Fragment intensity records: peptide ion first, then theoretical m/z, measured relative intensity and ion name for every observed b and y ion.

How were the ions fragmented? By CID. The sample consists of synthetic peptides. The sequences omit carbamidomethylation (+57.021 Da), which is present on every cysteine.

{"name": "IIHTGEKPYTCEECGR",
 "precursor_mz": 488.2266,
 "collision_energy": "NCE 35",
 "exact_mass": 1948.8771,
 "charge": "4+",
 "mzs": [175.119,196.589,227.175,232.140,233.145,261.110,292.836,325.632,326.177,347.191,364.234,380.873,390.224,392.171,405.647,434.217,438.751,456.171,465.282,477.231,495.875,520.245,520.282,521.214,522.303,570.806,573.589,575.244,586.229,592.596,612.938,650.821,651.346,714.798,715.343,743.308,779.864,810.287,862.362,876.494,888.390,911.335,918.904,1039.557,1074.398],
 "intensities": [23,59,47,190,16,56,1,29,36,16,54,54,67,999,83,266,33,192,83,823,55,452,452,736,210,307,52,255,46,18,86,675,604,19,731,17,224,35,4,5,2,5,1,4,5],
 "ion": ["y1","y3^2+","b2","y2","b4^2+","y4^2+","b8^3+","y5^2+","b6^2+","b9^3+","b3","b10^3+","b7^2+","y3","y6^2+","b11^3+","b8^2+","y7^2+","b4","b12^3+","y12^3+","b13^3+","b9^2+","y4","b5","b10^2+","b14^3+","y14^3+","y9^2+","b15^3+","y15^3+","b11^2+","b6","y11^2+","b12^2+","y12^2+","b13^2+","y6","y14^2+","b8","b15^2+","y7","y15^2+","b9","y8"]}

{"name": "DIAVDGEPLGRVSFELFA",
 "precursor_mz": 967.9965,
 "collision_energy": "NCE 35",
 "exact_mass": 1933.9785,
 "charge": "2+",
 "mzs": [300.155,350.207,399.224,479.250,513.274,514.251,562.291,571.272,611.825,618.343,626.318,655.341,700.315,711.375,713.350,728.875,793.396,797.368,812.419,818.422,849.938,853.941,910.452,910.483,923.473,1025.542,1123.574,1138.625,1222.643,1235.678,1309.675,1364.721,1421.742,1456.743,1536.769,1585.786,1635.838,1698.870,1706.875],
 "intensities": [18,29,31,33,26,40,12,35,25,32,62,37,149,61,88,48,229,70,142,135,369,119,315,315,999,102,155,31,225,399,90,23,54,44,83,109,10,28,7],
 "ion": ["b3","y3","b4","y4","y9^2+","b5","b11^2+","b6","b12^2+","y11^2+","y5","b13^2+","b7","y13^2+","y6","b14^2+","b15^2+","b8","y7","y15^2+","b16^2+","y16^2+","b9","y17^2+","b17^2+","y9","b11","y10","b12","y11","b13","y12","y13","b14","y14","b15","y15","b16","y16"]}

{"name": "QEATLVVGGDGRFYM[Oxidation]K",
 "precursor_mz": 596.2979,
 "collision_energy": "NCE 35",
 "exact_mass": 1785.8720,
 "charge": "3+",
 "mzs": [229.109,258.108,294.148,302.644,329.146,380.694,409.205,430.193,457.212,495.229,523.740,543.277,573.274,592.307,604.280,622.808,642.346,679.350,729.874,741.414,747.373,760.381,765.393,798.436,817.403,820.891,829.914,932.429,970.484,989.451,1027.505,1046.472],
 "intensities": [15,42,9,4,18,12,95,9,6,78,671,30,999,29,14,957,49,570,328,13,24,6,448,13,17,80,23,38,3,28,6,44],
 "ion": ["y3^2+","b2","y2","y4^2+","b3","y5^2+","y6^2+","b4","y3","y8^2+","y9^2+","b5","y10^2+","b12^2+","y4","y11^2+","b6","y12^2+","y13^2+","b7","b14^2+","y5","y14^2+","b8","y6","b15^2+","y15^2+","y7","b10","y8","b11","y9"]}

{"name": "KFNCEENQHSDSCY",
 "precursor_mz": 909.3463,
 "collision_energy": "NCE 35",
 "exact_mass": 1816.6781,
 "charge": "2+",
 "mzs": [276.171,342.112,390.214,429.144,448.664,544.171,550.244,570.207,631.203,637.765,679.287,695.278,738.794,768.262,771.765,808.329,818.809,845.299,896.320,922.372,1010.363,1050.431,1139.406,1187.490,1268.448,1274.522,1389.549,1428.479,1476.581,1542.522,1636.611,1689.590],
 "intensities": [26,141,32,115,4,32,30,17,170,102,126,837,268,716,25,276,999,222,32,169,365,467,185,799,99,206,306,98,90,144,2,87],
 "ion": ["b2","y2","b3","y3","y7^2+","y4","b4","y9^2+","y5","b10^2+","b5","b11^2+","b12^2+","y6","y12^2+","b6","b13^2+","y13^2+","y7","b7","y8","b8","y9","b9","y10","b10","b11","y11","b12","y12","b13","y13"]}

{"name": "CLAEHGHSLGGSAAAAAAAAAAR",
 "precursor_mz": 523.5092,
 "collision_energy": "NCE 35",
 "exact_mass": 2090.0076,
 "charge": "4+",
 "mzs": [159.100,175.119,194.619,230.137,246.156,265.656,269.118,274.122,301.174,306.134,317.193,336.693,345.159,372.212,373.838,388.230,403.174,443.249,450.207,459.267,473.886,474.202,475.252,497.565,503.232,515.275,530.305,539.945,544.923,560.254,568.602,582.959,592.281,600.328,601.342,603.770,606.638,611.261,615.960,639.639,643.844,668.282,672.379,674.807,710.325,712.374,740.884,743.416,745.844,781.362,816.881,852.400,885.490,887.918,892.373,1005.457],
 "intensities": [2,19,2,9,97,42,1,2,19,1,247,7,2,5,3,366,5,4,13,329,129,129,13,548,22,33,237,7,969,2,999,2,734,5,90,14,17,3,480,67,2,7,17,37,219,9,5,5,429,244,131,33,2,14,2,1],
 "ion": ["y3^2+","y1","y4^2+","y5^2+","y2","y6^2+","b7^3+","b2","y7^2+","b5^2+","y3","y8^2+","b3","y9^2+","b11^3+","y4","b7^2+","y11^2+","b14^3+","y5","b15^3+","b4","y17^3+","b16^3+","b9^2+","y13^2+","y6","y19^3+","b18^3+","b11^2+","b19^3+","y20^3+","b20^3+","y15^2+","y7","b12^2+","y21^3+","b5","b21^3+","b22^3+","y16^2+","b6","y8","b14^2+","b15^2+","y17^2+","y18^2+","y9","b16^2+","b17^2+","b18^2+","b19^2+","y11","b20^2+","b8","b9"]}